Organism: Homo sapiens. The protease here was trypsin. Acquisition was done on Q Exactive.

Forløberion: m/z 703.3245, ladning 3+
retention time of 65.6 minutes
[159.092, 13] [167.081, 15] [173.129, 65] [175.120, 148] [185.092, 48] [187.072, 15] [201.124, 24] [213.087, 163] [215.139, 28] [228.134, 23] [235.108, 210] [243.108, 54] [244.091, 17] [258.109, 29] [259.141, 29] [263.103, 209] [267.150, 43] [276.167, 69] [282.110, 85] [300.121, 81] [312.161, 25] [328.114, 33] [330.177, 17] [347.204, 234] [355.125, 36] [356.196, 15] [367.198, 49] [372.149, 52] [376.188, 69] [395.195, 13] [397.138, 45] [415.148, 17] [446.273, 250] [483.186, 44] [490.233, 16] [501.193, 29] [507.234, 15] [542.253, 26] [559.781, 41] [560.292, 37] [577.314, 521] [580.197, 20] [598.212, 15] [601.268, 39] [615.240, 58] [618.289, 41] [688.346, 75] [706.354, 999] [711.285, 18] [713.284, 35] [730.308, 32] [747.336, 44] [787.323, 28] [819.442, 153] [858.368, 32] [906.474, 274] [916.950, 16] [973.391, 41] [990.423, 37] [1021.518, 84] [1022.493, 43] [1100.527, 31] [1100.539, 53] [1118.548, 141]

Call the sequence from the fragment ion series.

The precursor is at m/z 703.3245, its charge is 3+, and its neutral mass is 2106.952 Da.

The y ladder begins at 19.018 (water plus a proton) and is read from the C-terminus:
y1 175.120: +156.102 = R
y2 276.167: +101.047 = T
y3 347.204: +71.037 = A
y4 446.273: +99.069 = V
y5 577.314: +131.041 = M
y6 706.354: +129.040 = E
y7 819.442: +113.088 = L/I
y8 906.474: +87.032 = S
y10 1118.548: +212.074 = tentatively D + P, order unknown
The gap from the last y ion to the whole peptide (MH+) is 989.41, which corresponds to a gap, not read here

Reading from the N-terminal end, the b series starts at a proton (1.007):
b2 263.103: +262.096 = tentatively D + F, or M + M, order unknown
b3 376.188: +113.085 = L/I
b4 490.233: +114.045 = N
b5 618.289: +128.056 = Q
b6 747.336: +129.047 = E
b? 990.423: +243.087 = tentatively D + Q, or E + N, or G + W, order unknown

Combined: {262.096}LNQE{243.087}{212.074}SLEMVATR. These steps give only the mass of each gap. L = Leu or Ile.

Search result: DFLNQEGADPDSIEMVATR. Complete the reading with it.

The gap of 262.096 is DF, calculated 262.095.
The gap of 243.087 is GAD, calculated 243.086.
The gap of 212.074 is PD, calculated 212.080.
Peptide mass: 2106.953 Da (calculated).

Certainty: 99%
Fragment ions: internal SI-CO = 173.129 | y_1 = 175.120 | internal DP-CO = 185.092 | internal EG = 187.072 | internal SI = 201.124 | internal DP = 213.087 | internal LN = 228.134 | a_2 = 235.108 | internal NQ = 243.108 | internal GAD = 244.091 | internal QE = 258.109 | y_2-NH3 = 259.141 | b_2 = 263.103 | y_2 = 276.167 | internal PDS-H2O = 282.110 | internal PDS = 300.121 | internal DPD = 328.114 | y_3-NH3 = 330.177 | y_3 = 347.204 | internal LNQ = 356.196 | internal NQE = 372.149 | b_3 = 376.188 | internal DPDS = 415.148 | y_4 = 446.273 | b_4 = 490.233 | y_10²⁺ = 559.781 | y_5-NH3 = 560.292 | y_5 = 577.314 | b_5-NH3 = 601.268 | b_5 = 618.289 | y_6-H2O = 688.346 | y_6 = 706.354 | b_6-NH3 = 730.308 | b_6 = 747.336 | b_7-NH3 = 787.323 | y_7 = 819.442 | b_8-NH3 = 858.368 | y_8 = 906.474 | b_9-NH3 = 973.391 | b_9 = 990.423 | y_10-H2O = 1100.539 | y_10 = 1118.548